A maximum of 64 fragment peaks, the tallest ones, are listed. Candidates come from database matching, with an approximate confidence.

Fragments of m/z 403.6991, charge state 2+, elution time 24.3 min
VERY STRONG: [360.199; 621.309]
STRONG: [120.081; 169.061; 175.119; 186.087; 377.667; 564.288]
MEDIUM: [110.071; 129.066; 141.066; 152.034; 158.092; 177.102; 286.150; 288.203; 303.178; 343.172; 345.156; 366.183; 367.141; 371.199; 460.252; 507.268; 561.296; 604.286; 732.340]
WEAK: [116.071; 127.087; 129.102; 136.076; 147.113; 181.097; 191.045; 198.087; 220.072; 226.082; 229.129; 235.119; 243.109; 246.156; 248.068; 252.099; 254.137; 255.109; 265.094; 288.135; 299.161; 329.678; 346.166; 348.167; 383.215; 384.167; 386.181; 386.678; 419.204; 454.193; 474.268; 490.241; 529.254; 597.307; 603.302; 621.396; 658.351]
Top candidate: GQGGFGGAR, probability 99%
Modifications: none
Precursor error: +0.7 ppm
Cleavages seen: 7 of 8
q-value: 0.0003
Species: Mycobacterium tuberculosis
Residues the ladder does not order: G1-Q2
Explained peaks: y1 175.12, y2 246.16, y3 303.18, y4 360.20, y5 507.27, y5^2+ 254.14, y6 564.29, y7 621.31, b2 186.09, b3 243.11, y2-NH3 229.13, y3-NH3 286.15, y4-NH3 343.17, y5-NH3 490.24, y7-NH3 604.29, y8-NH3 732.34, b2-NH3 169.06, b3-NH3 226.08, a2 158.09, GA internal 129.07, imm(F) 120.08

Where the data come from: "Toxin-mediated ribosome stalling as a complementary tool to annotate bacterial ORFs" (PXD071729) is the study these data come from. The biological material was derived from Mycobacterium tuberculosis H37Rv. Peptides were produced with trypsin as the protease. Mass spectrometer: Orbitrap Eclipse.